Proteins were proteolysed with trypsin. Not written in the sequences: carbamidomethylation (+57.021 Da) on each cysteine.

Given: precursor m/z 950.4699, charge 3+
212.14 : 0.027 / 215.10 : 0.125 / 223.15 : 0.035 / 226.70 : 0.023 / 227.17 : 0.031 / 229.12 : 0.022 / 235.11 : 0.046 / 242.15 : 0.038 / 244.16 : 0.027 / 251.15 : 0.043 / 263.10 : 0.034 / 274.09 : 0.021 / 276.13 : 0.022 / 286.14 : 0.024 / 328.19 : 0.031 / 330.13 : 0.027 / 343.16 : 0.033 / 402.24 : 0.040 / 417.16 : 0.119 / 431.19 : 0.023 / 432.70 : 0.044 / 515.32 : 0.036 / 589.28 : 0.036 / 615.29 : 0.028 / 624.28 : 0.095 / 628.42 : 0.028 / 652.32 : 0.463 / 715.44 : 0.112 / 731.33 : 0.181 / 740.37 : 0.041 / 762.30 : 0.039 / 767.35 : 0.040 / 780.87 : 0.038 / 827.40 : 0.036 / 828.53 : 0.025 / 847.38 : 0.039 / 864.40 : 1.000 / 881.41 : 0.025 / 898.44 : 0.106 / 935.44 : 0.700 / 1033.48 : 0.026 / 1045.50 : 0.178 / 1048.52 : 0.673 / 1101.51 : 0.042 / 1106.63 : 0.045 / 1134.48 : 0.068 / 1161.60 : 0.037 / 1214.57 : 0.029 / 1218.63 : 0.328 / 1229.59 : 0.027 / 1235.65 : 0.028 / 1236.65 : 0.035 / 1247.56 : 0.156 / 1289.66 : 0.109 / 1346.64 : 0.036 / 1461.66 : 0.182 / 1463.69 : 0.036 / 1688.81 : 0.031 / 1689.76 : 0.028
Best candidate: VDIFQHSAFSDVDVAGIIAPDAFVCR - almost certain
Precursor error: +0.9 ppm | Matched intensity: 85% | Residues whose order the peaks leave open: V1-D2, F4-H6, S10-D11, A22-R26
Assignments:
215.10 → b_2
227.17 → II internal
229.12 → DI internal
235.11 → FS internal
242.15 → AGI internal
276.13 → FQ internal
286.14 → DVA internal
328.19 → b_3
330.13 → DVD internal
343.16 → DVAG internal
417.16 → SDVD internal
431.19 → PDAF internal
432.70 → y_7^2
615.29 → b_11-H2O^2
624.28 → b_11^2
652.32 → y_5
731.33 → b_13^2
740.37 → b_6
767.35 → y_6
780.87 → b_14^2
827.40 → b_7
847.38 → y_7-NH3
864.40 → y_7
881.41 → b_8-NH3
898.44 → b_8
935.44 → y_8
1045.50 → b_9
1048.52 → y_9
1161.60 → y_10
1218.63 → y_11
1247.56 → b_11
1289.66 → y_12
1346.64 → b_12
1461.66 → b_13
1688.81 → b_16